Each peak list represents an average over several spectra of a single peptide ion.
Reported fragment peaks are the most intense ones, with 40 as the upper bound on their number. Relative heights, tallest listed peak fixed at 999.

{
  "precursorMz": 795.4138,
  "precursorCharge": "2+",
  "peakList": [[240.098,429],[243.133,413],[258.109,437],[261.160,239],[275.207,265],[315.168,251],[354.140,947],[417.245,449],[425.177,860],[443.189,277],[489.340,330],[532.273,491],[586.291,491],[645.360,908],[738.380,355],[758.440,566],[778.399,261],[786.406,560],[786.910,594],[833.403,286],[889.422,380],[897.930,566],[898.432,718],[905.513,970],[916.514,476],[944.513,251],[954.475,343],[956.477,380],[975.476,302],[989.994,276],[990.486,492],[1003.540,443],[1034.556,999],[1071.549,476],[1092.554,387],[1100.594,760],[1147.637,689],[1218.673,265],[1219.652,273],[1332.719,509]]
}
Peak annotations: 275.207 y2 | 489.340 y4 | 905.513 y8 | 1034.556 y9 | 1147.637 y10 | 1218.673 y11 | 1332.719 y12 | 258.109 b2 | 443.189 b4 | 240.098 b2-H2O | 354.140 b3-H2O | 425.177 b4-H2O | 786.406 p-H2O²⁺ | 243.133 internal-LE | 786.910 p-H2O²⁺ M+1
Proposed peptide: EQNALEGMLDTLKK
Confidence: confident, 99%
Modified residues: none | Formula: C67H116N18O24S | Monoisotopic mass: 1588.8131 Da | Matched intensity: 44% | Source protein: Malate dehydrogenase (mdh, P61889) | Species: Escherichia coli

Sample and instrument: The sample is from Escherichia coli. The fragmentation method was HCD.